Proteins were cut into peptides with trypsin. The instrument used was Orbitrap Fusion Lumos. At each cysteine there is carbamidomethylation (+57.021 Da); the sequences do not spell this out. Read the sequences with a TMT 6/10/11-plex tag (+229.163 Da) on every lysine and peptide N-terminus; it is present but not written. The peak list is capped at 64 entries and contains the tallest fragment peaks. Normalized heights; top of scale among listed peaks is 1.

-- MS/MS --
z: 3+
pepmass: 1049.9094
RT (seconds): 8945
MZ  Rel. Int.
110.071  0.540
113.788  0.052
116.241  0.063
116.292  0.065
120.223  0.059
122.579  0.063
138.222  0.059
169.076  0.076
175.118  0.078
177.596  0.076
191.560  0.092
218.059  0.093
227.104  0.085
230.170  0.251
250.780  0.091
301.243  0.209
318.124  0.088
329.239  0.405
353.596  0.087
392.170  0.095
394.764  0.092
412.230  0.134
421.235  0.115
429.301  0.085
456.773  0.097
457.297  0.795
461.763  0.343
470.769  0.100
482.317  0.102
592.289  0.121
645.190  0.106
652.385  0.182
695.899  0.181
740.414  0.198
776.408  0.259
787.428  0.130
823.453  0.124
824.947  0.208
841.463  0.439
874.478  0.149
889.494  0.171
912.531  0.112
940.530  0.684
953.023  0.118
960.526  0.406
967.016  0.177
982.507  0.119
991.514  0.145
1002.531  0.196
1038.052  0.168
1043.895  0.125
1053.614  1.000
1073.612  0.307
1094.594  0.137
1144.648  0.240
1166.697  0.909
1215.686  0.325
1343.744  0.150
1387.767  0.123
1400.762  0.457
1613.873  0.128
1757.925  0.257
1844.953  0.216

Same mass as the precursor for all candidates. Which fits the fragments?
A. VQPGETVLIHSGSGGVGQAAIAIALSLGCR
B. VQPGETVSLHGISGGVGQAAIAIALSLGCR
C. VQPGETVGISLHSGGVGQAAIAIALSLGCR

Answer: A (VQPGETVLIHSGSGGVGQAAIAIALSLGCR). How many b and y ions match? 30 for A, 23 for B and 23 for C.

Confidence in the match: 99%
Annotation:
110.071 → imm H
175.118 → y1
218.059 → internal GC
230.170 → cleaved tag
301.243 → a1
318.124 → y2-NH3
329.239 → b1
392.170 → y3
429.301 → a2
457.297 → b2
592.289 → y5
652.385 → b10^2
695.899 → b11^2
740.414 → b5
776.408 → y7
787.428 → b14-H2O^2
823.453 → b6-H2O
824.947 → b15^2
841.463 → b6
874.478 → b16^2
889.494 → y8
912.531 → a7
940.530 → b7
960.526 → y9
967.016 → b18^2
982.507 → y21-H2O^2
991.514 → y21^2
1002.531 → b19^2
1038.052 → b20^2
1043.895 → parent-H2O^3
1053.614 → b8
1073.612 → y10
1094.594 → b21^2
1144.648 → y11
1166.697 → b9
1215.686 → y12
1343.744 → y13
1400.762 → y14
1613.873 → y17
1757.925 → y19
1844.953 → y20